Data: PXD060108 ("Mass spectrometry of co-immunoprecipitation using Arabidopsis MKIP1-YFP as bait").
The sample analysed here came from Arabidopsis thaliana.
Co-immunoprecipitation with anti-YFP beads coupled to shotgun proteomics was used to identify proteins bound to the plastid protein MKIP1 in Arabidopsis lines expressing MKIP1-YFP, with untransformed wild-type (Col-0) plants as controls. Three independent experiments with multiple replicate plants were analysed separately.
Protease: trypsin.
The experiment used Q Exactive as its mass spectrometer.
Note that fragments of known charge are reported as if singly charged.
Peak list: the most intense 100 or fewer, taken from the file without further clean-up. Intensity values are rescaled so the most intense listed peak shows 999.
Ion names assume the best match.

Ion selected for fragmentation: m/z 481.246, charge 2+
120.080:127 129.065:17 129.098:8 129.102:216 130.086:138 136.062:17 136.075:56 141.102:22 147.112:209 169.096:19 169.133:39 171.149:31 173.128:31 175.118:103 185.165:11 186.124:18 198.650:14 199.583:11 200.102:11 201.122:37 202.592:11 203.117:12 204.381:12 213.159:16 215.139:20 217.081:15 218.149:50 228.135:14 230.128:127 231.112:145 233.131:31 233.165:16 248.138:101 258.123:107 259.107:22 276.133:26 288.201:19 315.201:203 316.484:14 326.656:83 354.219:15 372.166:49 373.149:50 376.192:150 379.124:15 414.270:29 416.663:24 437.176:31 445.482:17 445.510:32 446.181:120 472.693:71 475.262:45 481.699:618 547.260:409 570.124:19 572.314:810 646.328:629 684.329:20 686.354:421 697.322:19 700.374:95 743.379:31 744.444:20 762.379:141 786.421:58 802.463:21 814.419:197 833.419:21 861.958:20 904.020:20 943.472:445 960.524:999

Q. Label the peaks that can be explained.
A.
120.080: immonium F
175.118: y1
248.138: a2
258.123: b2-H2O
259.107: b2-NH3
276.133: b2
372.166: b3-H2O
373.149: b3-NH3
376.192: y3
475.262: y4
572.314: y5
686.354: y6
833.419: y7

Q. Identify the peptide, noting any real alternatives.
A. QFNPVSNR
Match probability: 0.99

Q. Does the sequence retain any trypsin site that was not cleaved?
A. The peptide contains none.

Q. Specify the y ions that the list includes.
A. y1, y3, y4, y5, y6 and y7.

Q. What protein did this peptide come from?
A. Uncharacterized protein (AXX17_At3g44550, A0A178V8C7), residues 1576 to 1583 (shared; other genes: 5).

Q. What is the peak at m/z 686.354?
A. m/z 686.354 is labelled y6, which refers to the last 6 residues (NPVSNR), charge 1+.